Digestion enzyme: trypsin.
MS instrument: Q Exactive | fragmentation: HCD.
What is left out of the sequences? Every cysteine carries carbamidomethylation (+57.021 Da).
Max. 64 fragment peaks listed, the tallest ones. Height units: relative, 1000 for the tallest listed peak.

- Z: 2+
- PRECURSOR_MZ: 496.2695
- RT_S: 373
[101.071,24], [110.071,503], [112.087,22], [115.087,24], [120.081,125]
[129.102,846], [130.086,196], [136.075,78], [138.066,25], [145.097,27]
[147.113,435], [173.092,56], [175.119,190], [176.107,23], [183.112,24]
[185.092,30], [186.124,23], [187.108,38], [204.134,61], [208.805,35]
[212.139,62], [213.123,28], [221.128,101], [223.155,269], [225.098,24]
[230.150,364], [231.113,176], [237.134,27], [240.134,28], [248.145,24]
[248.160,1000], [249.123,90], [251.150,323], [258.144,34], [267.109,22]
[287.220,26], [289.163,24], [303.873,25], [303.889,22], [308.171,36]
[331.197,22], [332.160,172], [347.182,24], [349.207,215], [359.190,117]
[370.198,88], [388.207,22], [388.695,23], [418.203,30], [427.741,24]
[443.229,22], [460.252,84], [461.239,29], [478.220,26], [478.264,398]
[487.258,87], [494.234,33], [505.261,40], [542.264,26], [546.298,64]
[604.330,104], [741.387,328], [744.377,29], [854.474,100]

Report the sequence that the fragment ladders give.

The precursor is at m/z 496.2695, its charge is 2+, and its neutral mass is 990.524 Da.

We read the y series from the C-terminus, starting from water plus a proton (19.018):
y1 147.113: +128.095 = K
y2 248.160: +101.047 = T
y4 505.261: +257.101 = possibly A + W, or C(+57.02) + P, or E + Q (order not shown)
y5 604.330: +99.069 = V
y6 741.387: +137.057 = H
y7 854.474: +113.087 = L/I
The gap from the last y ion to the whole peptide (MH+) is 137.06, which corresponds to H

The b-ion series, read from the N-terminus, with a start of 1.007 (one proton):
b2 251.150: +250.143 = possibly H + L/I (order not shown)
b3 388.207: +137.057 = H
b? 744.377: +356.170 = a stretch that the mass alone does not identify
Delta (MH+ - H2O - last b): 229.14 = possibly K + T (order not shown)

These singly charged ions give only part of the sequence: HLHV<257.101>TK. Each L may be isoleucine.

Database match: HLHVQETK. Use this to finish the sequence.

The gap of 257.101 is QE, calculated 257.101.
Calculated mass 990.525 Da; observed 990.524 Da.

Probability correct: 99%
Peak identities:
101.071 Q immonium
110.071 H immonium
129.102 y1-H2O
130.086 y1-NH3
147.113 y1
223.155 a2
230.150 y2-H2O
237.134 internal-HV
248.160 y2
251.150 b2
308.171 b5^2
359.190 y3-H2O
370.198 b3-H2O
388.207 b3
427.741 y7^2
494.234 internal-HVQE
505.261 y4
604.330 y5
741.387 y6
744.377 b6
854.474 y7